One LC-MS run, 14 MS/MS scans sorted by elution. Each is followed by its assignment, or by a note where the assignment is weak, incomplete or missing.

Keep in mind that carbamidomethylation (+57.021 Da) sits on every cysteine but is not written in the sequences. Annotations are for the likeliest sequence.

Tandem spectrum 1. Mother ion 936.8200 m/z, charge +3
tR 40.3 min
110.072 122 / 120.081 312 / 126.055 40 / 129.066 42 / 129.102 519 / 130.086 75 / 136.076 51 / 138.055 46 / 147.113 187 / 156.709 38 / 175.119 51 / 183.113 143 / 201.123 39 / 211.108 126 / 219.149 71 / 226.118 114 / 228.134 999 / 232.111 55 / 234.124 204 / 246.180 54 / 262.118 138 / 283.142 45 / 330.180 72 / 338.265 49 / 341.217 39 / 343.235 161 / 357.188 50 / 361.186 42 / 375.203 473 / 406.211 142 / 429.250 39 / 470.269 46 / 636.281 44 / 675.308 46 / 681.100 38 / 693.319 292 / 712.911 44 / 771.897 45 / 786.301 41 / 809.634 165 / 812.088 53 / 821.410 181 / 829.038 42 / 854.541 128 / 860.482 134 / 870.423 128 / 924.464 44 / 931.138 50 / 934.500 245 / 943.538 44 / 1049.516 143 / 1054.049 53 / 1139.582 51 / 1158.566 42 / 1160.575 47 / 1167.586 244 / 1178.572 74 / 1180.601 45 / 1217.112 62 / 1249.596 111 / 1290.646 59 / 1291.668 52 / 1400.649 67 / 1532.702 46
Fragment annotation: 147.113 -> y1 +K; 246.180 -> y2 +V; 406.211 -> y3 +C; 693.319 -> y6 +GTE; 821.410 -> y7 +K; 934.500 -> y8 +I; 1049.516 -> y9 +D; 1178.572 -> y10 +E; 1249.596 -> y11 +A; 1167.586 -> y22(2+); 1217.112 -> y23(2+) +V; 1290.646 -> y24(2+) +F; 228.134 -> b2 +IN; 375.203 -> b3 +F; 943.538 -> b9; 129.102 -> y1-18; 130.086 -> y1-17; 675.308 -> y6-18; 1160.575 -> y10-18; 1158.566 -> y22-18(2+); 211.108 -> b2-17; 357.188 -> b3-18; 234.124 -> int. NF-28; 262.118 -> int. NF; 361.186 -> int. NFV; 120.081 -> imm. F
Possible peptides:
1) INFVGGNKLQSTGNKAEDIKGTECVK at M+1 - 90%
Modifications: only the fixed ones; Formula: C119H199N35O41S; Backbone bonds with an ion: 13 of 25; Taxon: Homo sapiens; Precursor neutral mass: 2807.438 Da (M+1 peak)

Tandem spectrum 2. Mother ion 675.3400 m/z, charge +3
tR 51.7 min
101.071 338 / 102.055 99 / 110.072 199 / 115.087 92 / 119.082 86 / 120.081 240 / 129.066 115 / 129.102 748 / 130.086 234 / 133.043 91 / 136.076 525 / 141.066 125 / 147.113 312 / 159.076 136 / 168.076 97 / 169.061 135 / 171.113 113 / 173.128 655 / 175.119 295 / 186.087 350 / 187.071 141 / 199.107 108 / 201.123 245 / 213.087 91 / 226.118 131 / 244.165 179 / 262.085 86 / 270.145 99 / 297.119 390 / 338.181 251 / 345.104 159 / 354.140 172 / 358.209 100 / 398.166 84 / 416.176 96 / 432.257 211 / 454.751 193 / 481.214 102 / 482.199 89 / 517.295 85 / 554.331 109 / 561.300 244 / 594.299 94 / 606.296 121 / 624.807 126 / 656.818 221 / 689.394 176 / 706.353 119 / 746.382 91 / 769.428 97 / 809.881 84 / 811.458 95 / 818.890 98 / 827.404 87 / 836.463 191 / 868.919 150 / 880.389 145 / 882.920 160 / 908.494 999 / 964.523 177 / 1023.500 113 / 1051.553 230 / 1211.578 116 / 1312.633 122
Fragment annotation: 175.119 -> y1 +R; 432.257 -> y4 +GSL; 561.300 -> y5 +E; 689.394 -> y6 +K; 836.463 -> y7 +F; 964.523 -> y9 +GA; 1051.553 -> y10 +S; 1211.578 -> y11 +C; 606.296 -> y11(2+); 1312.633 -> y12 +T; 656.818 -> y12(2+); 706.353 -> y13(2+) +V; 186.087 -> b2 +QG; 358.209 -> y3-17; 168.076 -> b2-18; 169.061 -> b2-17; 297.119 -> b3-17; 354.140 -> b4-17; 481.214 -> b5-18; 482.199 -> b5-17; 594.299 -> b6-18; 101.071 -> a1; 102.055 -> imm. E; 120.081 -> imm. F; 133.043 -> imm. C(cam)
Possible peptides:
1) QGQGQLVTCSGAFKEGSLR at M+1 - 90%
Modifications: only the fixed ones; Formula: C84H139N27O29S; Backbone bonds with an ion: 11 of 18; Taxon: Homo sapiens; Precursor neutral mass: 2022.998 Da (M+1 peak)

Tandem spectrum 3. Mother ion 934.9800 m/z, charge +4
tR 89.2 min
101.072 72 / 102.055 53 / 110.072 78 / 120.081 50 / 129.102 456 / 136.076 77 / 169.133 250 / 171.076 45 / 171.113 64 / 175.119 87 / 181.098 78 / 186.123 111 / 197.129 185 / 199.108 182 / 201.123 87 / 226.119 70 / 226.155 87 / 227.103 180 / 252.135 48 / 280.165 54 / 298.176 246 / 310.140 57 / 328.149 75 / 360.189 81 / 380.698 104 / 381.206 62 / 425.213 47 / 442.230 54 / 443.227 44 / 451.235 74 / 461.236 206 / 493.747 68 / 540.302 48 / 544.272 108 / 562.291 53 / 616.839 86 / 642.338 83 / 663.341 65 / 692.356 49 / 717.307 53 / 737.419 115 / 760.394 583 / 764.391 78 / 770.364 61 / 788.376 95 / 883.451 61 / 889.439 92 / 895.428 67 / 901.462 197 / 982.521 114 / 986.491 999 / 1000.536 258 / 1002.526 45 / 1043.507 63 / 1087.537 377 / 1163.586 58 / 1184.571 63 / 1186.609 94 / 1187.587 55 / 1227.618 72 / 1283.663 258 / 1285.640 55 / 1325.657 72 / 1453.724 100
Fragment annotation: 175.119 -> y1 +R; 562.291 -> y5; 663.341 -> y6 +T; 760.394 -> y7 +P; 380.698 -> y7(2+); 889.439 -> y8 +E; 986.491 -> y9 +P; 493.747 -> y9(2+); 1087.537 -> y10 +T; 544.272 -> y10(2+); 1186.609 -> y11 +V; 1283.663 -> y12 +P; 642.338 -> y12(2+); 360.189 -> b4; 461.236 -> b5 +T; 788.376 -> b8 +PET; 901.462 -> b9 +L; 451.235 -> b9(2+); 1000.536 -> b10 +V; 443.227 -> b5-18; 770.364 -> b8-18; 883.451 -> b9-18; 442.230 -> b9-18(2+); 982.521 -> b10-18; 1002.526 -> b20-18(2+); 169.133 -> int. VP-28; 171.113 -> int. TP-28; 181.098 -> int. TP-18; 186.123 -> int. GK; 197.129 -> int. VP; 199.108 -> int. TP; 201.123 -> int. VT; 226.119 -> int. QP; 226.155 -> int. PK; 227.103 -> int. PE; 280.165 -> int. VPT-18; 298.176 -> int. VPT; 310.140 -> int. TPE-18; 328.149 -> int. TPE; 540.302 -> int. PETLV; 101.072 -> imm. Q; 102.055 -> imm. E
Possible peptides:
1) SSGKTPETLVPTAPKLEPSTSTDQPVTPEPTSQATR at M+1 - 85%
Modifications: none; Formula: C159H263N43O60; Backbone bonds with an ion: 14 of 35; Taxon: Homo sapiens; Precursor neutral mass: 3735.891 Da (M+1 peak)

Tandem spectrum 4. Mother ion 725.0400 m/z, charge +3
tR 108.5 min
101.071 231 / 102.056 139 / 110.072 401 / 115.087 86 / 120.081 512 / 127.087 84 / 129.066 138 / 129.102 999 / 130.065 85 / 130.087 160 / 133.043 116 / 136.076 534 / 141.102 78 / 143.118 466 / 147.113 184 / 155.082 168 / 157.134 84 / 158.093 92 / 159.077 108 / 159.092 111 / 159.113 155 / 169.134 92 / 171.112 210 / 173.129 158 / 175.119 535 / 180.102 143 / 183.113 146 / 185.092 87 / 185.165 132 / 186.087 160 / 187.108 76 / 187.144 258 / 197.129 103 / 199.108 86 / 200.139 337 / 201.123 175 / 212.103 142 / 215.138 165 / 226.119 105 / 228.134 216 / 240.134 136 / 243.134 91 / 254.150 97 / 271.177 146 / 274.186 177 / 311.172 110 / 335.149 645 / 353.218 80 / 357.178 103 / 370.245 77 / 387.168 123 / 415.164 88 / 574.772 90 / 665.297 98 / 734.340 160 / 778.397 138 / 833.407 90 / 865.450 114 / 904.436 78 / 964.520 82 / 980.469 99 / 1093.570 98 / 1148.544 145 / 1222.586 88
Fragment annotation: 175.119 -> y1 +R; 335.149 -> y2 +C; 1148.544 -> y10; 574.772 -> y10(2+); 129.066 -> b2 +GA; 186.087 -> b3 +G; 101.071 -> a2; 158.093 -> a3; 102.056 -> imm. E; 133.043 -> imm. C(cam)
Possible peptides:
1) GAGIGGLGITVEGPSESKIN(+0.98)CR - 90%
Modifications: deamidation on N20; Formula: C90H153N27O33S; Backbone bonds with an ion: 5 of 21; Taxon: Homo sapiens; Precursor neutral mass: 2172.098 Da

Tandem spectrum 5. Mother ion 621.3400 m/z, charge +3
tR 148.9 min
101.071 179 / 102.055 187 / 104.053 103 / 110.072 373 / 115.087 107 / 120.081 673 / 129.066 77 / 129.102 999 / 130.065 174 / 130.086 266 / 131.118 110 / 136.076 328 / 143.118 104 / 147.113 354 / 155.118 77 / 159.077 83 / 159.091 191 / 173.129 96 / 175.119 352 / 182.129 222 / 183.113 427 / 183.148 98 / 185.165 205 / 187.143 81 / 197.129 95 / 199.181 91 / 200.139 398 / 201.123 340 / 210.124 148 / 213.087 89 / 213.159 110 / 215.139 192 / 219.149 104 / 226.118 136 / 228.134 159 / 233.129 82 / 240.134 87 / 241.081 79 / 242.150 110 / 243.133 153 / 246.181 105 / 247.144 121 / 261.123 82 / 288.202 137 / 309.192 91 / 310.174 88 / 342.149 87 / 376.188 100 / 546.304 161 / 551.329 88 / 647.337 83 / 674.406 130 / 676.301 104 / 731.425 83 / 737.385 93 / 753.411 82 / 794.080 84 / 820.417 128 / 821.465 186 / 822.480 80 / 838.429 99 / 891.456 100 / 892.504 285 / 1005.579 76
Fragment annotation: 147.113 -> y1 +K; 246.181 -> y2 +V; 546.304 -> y4 +NW; 821.465 -> y6 +FK; 892.504 -> y7 +A; 1005.579 -> y8 +I; 228.134 -> b2 +QV; 129.102 -> y1-18; 130.086 -> y1-17; 210.124 -> b2-18; 309.192 -> b3-18; 310.174 -> b3-17; 737.385 -> b7-18; 838.429 -> b8-18; 101.071 -> a1; 200.139 -> a2; 102.055 -> imm. E; 120.081 -> imm. F; 159.091 -> imm. W
Possible peptides:
1) QVVLEEGTIAFKNWVK at M+1 - 90%
Modifications: none; Formula: C87H137N21O24; Backbone bonds with an ion: 7 of 15; Taxon: Homo sapiens; Precursor neutral mass: 1860.998 Da (M+1 peak)

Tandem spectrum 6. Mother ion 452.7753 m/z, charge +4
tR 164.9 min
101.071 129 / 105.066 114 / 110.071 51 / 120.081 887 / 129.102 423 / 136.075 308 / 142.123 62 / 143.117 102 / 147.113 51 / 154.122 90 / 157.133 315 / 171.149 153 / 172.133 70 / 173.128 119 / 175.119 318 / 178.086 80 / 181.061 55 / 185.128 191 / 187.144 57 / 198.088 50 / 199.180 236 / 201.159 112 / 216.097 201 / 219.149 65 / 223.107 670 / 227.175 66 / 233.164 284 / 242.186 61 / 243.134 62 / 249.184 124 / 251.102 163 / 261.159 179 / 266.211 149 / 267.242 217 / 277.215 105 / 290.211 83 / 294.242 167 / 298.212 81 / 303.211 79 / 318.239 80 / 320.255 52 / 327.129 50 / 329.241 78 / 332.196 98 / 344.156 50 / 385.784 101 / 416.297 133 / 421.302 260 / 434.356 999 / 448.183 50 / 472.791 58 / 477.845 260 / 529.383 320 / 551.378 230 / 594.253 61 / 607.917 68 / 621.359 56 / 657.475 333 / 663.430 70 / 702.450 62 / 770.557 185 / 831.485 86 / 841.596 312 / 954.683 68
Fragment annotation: 175.119 -> y1 +R; 303.211 -> y2 +K; 416.297 -> y3 +L; 529.383 -> y4 +L; 657.475 -> y5 +K; 329.241 -> y5(2+); 770.557 -> y6 +L; 385.784 -> y6(2+); 841.596 -> y7 +A; 421.302 -> y7(2+); 954.683 -> y8 +L; 477.845 -> y8(2+); 551.378 -> y9(2+) +F; 607.917 -> y10(2+) +L; 251.102 -> b2 +SY; 594.253 -> b5 +SQQ; 663.430 -> y11-17(2+); 448.183 -> b4-18; 223.107 -> a2; 157.133 -> int. LA-28; 185.128 -> int. LA; 198.088 -> int. SQ-18; 199.180 -> int. LL-28; 216.097 -> int. SQ; 227.175 -> int. LL; 233.164 -> int. LF-28; 242.186 -> int. LK; 261.159 -> int. LF; 298.212 -> int. LAL; 332.196 -> int. FLA; 344.156 -> int. SQQ; 101.071 -> imm. Q; 120.081 -> imm. F; 136.075 -> imm. Y
Possible peptides:
1) SYSQQLFLALKLLKR - 99%
Modifications: none; Formula: C85H142N22O21; Backbone bonds with an ion: 11 of 14; Taxon: Homo sapiens; Precursor neutral mass: 1807.072 Da

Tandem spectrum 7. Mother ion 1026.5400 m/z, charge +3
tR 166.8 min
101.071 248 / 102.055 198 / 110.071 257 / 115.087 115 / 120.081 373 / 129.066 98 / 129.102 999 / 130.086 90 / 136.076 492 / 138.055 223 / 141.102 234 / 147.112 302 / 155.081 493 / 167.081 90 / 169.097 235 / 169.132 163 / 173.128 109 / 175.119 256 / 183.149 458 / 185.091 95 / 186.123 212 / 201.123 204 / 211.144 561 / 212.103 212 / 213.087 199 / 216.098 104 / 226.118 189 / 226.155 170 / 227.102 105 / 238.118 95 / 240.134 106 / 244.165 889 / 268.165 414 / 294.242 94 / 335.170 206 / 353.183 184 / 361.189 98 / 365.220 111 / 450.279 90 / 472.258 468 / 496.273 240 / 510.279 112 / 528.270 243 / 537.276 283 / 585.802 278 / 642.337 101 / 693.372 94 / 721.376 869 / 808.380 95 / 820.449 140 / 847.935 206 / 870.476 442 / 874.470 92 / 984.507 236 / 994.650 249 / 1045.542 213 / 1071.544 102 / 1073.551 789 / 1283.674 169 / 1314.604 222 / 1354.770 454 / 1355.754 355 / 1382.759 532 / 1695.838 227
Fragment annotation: 147.112 -> y1 +K; 244.165 -> y2 +P; 472.258 -> y4 +PM; 870.476 -> y8; 984.507 -> y9 +N; 1071.544 -> y10 +S; 1695.838 -> y16; 510.279 -> b4; 721.376 -> b6 +PN; 361.189 -> b6(2+); 1073.551 -> b10; 537.276 -> b10(2+); 585.802 -> b11(2+) +P; 1283.674 -> b12 +L; 642.337 -> b12(2+); 1382.759 -> b13 +V; 129.102 -> y1-18; 130.086 -> y1-17; 226.155 -> y2-18; 528.270 -> b10-18(2+); 268.165 -> int. PGL; 353.183 -> int. PPSA; 496.273 -> int. PGLLD; 101.071 -> imm. Q
Possible peptides:
1) RPQQPNPPSAPLVPGLLDQ(+0.98)SNPLSTPMPK - 55%
2) RPQQPNPPSAPLVPGLLDQSNPLSTPMPK at M+1 - 20%
3) RPQQPNPPSAPLVPGLLDQSN(+0.98)PLSTPMPK - 10%
Taxon: Homo sapiens; Precursor neutral mass: 3076.598 Da

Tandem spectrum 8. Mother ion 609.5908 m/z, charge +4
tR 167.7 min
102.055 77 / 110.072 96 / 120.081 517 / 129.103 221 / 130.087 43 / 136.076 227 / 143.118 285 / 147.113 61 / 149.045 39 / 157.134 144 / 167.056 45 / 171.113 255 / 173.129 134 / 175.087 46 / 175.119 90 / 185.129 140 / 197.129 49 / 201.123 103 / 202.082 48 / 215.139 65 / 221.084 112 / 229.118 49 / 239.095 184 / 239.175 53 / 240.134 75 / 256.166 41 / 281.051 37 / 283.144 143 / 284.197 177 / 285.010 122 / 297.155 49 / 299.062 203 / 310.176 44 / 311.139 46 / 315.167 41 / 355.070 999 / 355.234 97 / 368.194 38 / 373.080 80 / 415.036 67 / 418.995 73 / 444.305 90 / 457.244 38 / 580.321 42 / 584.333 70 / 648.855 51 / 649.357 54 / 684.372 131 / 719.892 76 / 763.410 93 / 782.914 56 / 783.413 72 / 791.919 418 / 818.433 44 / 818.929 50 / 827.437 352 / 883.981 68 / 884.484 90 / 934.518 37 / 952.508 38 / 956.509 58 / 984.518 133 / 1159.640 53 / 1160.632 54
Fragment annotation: 175.119 -> y1 +R; 444.305 -> y3 +RI; 584.333 -> y10(2+); 648.855 -> y11(2+) +E; 684.372 -> y12(2+) +A; 719.892 -> y13(2+) +A; 763.410 -> y14(2+) +S; 791.919 -> y15(2+) +G; 827.437 -> y16(2+) +A; 883.981 -> y17(2+) +L; 984.518 -> y20(2+) +GGS; 171.113 -> b2 +AV; 284.197 -> b3 +L; 355.234 -> b4 +A; 782.914 -> y15-18(2+); 783.413 -> y15-17(2+); 818.433 -> y16-18(2+); 818.929 -> y16-17(2+); 143.118 -> a2; 202.082 -> int. GGS; 315.167 -> int. LGGS; 102.055 -> imm. E; 110.072 -> imm. H; 649.357 -> y11(2+) M+1; 884.484 -> y17(2+) M+1
Possible peptides:
1) AVLALGGSLAGSAAEASHLVTDRIR - 99%
Modifications: none; Formula: C104H179N33O34; Backbone bonds with an ion: 14 of 24; Taxon: Homo sapiens; Precursor neutral mass: 2434.334 Da

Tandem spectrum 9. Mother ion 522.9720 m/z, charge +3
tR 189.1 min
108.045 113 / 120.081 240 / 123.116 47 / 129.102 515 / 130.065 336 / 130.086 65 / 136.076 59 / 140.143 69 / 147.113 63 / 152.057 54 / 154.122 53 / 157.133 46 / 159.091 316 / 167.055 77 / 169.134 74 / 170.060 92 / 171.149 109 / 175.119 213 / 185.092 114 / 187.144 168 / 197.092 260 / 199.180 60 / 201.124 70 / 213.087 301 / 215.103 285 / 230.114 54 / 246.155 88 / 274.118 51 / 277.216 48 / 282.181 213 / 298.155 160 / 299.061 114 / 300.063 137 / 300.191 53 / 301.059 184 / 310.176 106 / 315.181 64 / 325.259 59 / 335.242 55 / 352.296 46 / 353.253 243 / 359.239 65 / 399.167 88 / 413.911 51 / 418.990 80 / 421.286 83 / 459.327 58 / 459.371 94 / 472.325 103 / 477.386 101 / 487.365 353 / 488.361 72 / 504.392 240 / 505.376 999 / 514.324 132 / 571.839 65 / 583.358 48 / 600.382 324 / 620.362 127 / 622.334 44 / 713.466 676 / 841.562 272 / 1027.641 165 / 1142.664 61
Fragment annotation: 175.119 -> y1 +R; 246.155 -> y2 +A; 359.239 -> y3 +L; 472.325 -> y4 +L; 600.382 -> y5 +Q; 713.466 -> y6 +L; 841.562 -> y7 +K; 421.286 -> y7(2+); 1027.641 -> y8 +W; 514.324 -> y8(2+); 1142.664 -> y9 +D; 571.839 -> y9(2+); 620.362 -> y10(2+) +P; 413.911 -> y10(3+); 215.103 -> b2 +(+42.01)-AT; 583.358 -> y5-17; 197.092 -> b2-18; 310.176 -> b3-18; 300.191 -> a3; 399.167 -> int. PDW; 159.091 -> imm. W
Possible peptides:
1) (+42.01)-ATIPDWKLQLLAR - 99%
Modifications: acetylation on the N-terminus; Formula: C73H119N19O19; Backbone bonds with an ion: 11 of 12; Taxon: Homo sapiens; Precursor neutral mass: 1565.894 Da

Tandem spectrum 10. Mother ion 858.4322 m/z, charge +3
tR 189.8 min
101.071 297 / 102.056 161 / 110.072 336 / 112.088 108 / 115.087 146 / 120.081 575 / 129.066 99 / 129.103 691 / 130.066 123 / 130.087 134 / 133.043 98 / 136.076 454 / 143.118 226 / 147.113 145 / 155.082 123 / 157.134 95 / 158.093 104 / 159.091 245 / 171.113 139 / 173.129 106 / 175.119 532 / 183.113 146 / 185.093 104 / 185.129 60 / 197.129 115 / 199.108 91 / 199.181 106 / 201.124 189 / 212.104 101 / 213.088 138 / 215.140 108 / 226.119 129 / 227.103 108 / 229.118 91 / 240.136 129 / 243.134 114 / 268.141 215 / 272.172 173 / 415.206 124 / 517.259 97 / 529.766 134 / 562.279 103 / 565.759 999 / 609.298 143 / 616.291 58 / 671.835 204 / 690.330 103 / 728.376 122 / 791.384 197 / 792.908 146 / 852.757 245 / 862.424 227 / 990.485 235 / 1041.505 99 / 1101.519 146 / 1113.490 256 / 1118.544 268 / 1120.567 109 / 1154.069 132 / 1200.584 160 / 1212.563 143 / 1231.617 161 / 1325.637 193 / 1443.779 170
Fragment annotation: 175.119 -> y1 +R; 562.279 -> y4 +CLN; 690.330 -> y5 +Q; 791.384 -> y6 +T; 862.424 -> y7 +A; 990.485 -> y8 +Q; 1118.544 -> y9 +Q; 1231.617 -> y10 +I; 1443.779 -> y12 +VL; 268.141 -> b2 +(-17.03)-QR; 616.291 -> b5 +NYA; 415.206 -> b7(2+) +GR; 565.759 -> b9(2+) +WD; 671.835 -> b11(2+) +VL; 728.376 -> b12(2+) +I; 158.093 -> y1-17; 1101.519 -> y9-17; 1113.490 -> b9-17; 1212.563 -> b10-17; 1325.637 -> b11-17; 852.757 -> precursor-17(3+); 129.066 -> int. AG; 101.071 -> imm. Q; 112.088 -> imm. R-17; 133.043 -> imm. C(cam); 136.076 -> imm. Y; 159.091 -> imm. W
Possible peptides:
1) (-17.03)-QRNYAGRWDVLIQQATQCLNR - 99%
Modifications: cyclisation to pyroglutamate on the N-terminus; Formula: C110H173N37O33S; Backbone bonds with an ion: 12 of 20; Taxon: Homo sapiens; Precursor neutral mass: 2572.275 Da

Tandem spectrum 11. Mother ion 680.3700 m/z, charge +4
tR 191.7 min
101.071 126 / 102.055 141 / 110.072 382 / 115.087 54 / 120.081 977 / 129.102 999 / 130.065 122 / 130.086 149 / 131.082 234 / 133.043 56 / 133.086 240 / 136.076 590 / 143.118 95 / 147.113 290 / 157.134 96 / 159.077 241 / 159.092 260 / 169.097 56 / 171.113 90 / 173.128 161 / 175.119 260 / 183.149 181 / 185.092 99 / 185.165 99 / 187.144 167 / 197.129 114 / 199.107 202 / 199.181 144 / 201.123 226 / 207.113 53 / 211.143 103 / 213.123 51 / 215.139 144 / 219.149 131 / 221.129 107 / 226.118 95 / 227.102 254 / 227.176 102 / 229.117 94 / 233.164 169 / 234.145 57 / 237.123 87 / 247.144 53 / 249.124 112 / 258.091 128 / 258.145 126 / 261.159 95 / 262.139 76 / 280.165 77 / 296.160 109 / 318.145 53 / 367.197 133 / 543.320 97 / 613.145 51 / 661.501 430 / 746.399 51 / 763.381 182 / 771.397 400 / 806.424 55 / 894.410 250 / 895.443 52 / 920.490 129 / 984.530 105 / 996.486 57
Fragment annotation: 147.113 -> y1 +K; 234.145 -> y2 +S; 771.397 -> y12(2+); 159.077 -> b2 +SA; 258.145 -> b3 +V; 129.102 -> y1-18; 130.086 -> y1-17; 237.123 -> y4-17(2+); 131.082 -> a2; 101.071 -> imm. Q; 102.055 -> imm. E; 120.081 -> imm. F; 133.043 -> imm. C(cam); 159.092 -> imm. W
Possible peptides:
1) SAVFLSFKSPIPCLPLRWEQQSK - 60%
Precursor neutral mass: 2717.451 Da

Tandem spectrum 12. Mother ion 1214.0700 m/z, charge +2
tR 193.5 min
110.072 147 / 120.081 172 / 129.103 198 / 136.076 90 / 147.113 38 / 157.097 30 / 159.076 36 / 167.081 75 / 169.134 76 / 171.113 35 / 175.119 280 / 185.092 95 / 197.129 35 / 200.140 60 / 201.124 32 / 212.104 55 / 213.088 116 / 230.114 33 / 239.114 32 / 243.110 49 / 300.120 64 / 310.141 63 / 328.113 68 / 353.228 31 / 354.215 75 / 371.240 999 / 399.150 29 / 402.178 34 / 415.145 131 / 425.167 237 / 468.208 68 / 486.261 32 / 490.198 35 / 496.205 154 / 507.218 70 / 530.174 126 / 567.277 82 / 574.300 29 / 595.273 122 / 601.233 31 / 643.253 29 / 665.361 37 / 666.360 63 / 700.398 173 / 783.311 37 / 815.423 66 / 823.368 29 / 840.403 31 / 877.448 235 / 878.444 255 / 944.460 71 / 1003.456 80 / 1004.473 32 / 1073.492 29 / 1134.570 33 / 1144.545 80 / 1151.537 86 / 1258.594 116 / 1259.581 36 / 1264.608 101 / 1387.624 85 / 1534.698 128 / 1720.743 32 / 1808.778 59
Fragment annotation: 175.119 -> y1 +R; 371.240 -> y3 +PV; 486.261 -> y4 +D; 700.398 -> y6 +LT; 815.423 -> y7 +D; 944.460 -> y8 +E; 1073.492 -> y9 +E; 1144.545 -> y10 +A; 1258.594 -> y11 +N; 1387.624 -> y12 +E; 1534.698 -> y13 +F; 200.140 -> b2 +KA; 353.228 -> y3-18; 354.215 -> y3-17; 1151.537 -> b10-17; 159.076 -> int. AS; 169.134 -> int. PV-28; 185.092 -> int. DP-28; 197.129 -> int. PV; 212.104 -> int. ASA-18; 213.088 -> int. DP; 230.114 -> int. ASA; 120.081 -> imm. F
Possible peptides:
1) KASAFNSWFENAEEDLTDPVR at M+1 - 90%
Modifications: none; Formula: C107H156N28O37; Backbone bonds with an ion: 12 of 20; Taxon: Homo sapiens; Precursor neutral mass: 2426.125 Da (M+1 peak)

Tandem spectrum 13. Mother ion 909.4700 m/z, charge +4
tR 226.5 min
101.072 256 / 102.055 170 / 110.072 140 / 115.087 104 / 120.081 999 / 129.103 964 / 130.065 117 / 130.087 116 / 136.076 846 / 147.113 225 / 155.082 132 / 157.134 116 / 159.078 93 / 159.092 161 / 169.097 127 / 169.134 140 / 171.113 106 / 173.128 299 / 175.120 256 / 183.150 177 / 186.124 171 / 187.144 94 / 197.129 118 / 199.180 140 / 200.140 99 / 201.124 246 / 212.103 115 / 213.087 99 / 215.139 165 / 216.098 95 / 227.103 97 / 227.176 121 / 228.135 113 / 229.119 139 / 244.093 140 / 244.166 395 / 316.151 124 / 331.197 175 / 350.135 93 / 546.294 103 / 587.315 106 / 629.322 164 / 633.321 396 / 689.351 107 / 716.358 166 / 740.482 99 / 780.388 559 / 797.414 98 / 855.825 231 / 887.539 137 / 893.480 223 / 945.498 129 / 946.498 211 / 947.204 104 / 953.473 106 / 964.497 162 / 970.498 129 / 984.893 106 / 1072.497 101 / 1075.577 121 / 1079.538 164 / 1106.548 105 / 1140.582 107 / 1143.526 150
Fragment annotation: 147.113 -> y1 +K; 244.166 -> y2 +P; 331.197 -> y3 +S; 546.294 -> y5 +SQ; 633.321 -> y6 +S; 780.388 -> y7 +F; 893.480 -> y8 +L; 1079.538 -> y10 +DA; 186.124 -> b2 +GK; 946.498 -> b8; 129.103 -> y1-18; 130.087 -> y1-17; 169.097 -> b2-17; 159.078 -> int. SA; 201.124 -> int. VE-28; 216.098 -> int. QS; 229.119 -> int. VE; 244.093 -> int. QD; 350.135 -> int. YDA; 101.072 -> imm. Q; 102.055 -> imm. E; 120.081 -> imm. F; 136.076 -> imm. Y
Possible peptides:
1) GKQDFLKEIVETFANKSGQSALYDALFSSQSPK at M+1 - 85%
Modifications: none; Formula: C163H253N41O53; Backbone bonds with an ion: 10 of 32; Taxon: Homo sapiens; Precursor neutral mass: 3633.851 Da (M+1 peak)

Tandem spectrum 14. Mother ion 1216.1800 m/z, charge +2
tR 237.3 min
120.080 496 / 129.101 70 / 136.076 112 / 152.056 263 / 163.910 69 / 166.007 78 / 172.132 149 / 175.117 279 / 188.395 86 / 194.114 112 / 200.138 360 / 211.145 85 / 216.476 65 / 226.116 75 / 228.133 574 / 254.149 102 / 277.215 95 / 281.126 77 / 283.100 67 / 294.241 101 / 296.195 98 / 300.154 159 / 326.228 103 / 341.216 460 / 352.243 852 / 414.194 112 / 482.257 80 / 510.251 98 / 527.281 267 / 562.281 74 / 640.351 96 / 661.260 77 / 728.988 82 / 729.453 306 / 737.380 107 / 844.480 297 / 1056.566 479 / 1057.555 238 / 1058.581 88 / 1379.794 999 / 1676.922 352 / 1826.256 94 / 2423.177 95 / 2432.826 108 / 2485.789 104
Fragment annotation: 175.117 -> y1 +R; 729.453 -> y6; 844.480 -> y7 +D; 1056.566 -> y9 +PD; 1379.794 -> y12 +PLL; 1676.922 -> y15 +PSI; 228.133 -> b2 +NL; 341.216 -> b3 +L; 527.281 -> b5 +GE; 640.351 -> b6 +L; 510.251 -> b5-17; 737.380 -> b7-18; 200.138 -> a2; 211.145 -> int. IP; 300.154 -> int. LGE
Possible peptides:
1) NLLGELN(+0.98)PSIPLLPDDILSQIR - 60%
2) NLLGELNPSIPLLPDDILSQIR at M+1 - 30%
Taxon: Homo sapiens; Precursor neutral mass: 2430.345 Da

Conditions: The sample was taken from Homo sapiens. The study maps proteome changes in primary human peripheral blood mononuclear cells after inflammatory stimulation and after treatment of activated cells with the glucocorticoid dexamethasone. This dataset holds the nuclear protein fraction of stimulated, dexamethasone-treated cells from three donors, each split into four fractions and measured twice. Conditions of this sample: material: peripheral blood mononuclear cells; treatment: inflammatory stimulation plus dexamethasone; extract: nuclear proteins; method: Q Exactive LC-MS/MS. Enzyme: trypsin. Fragmented by HCD.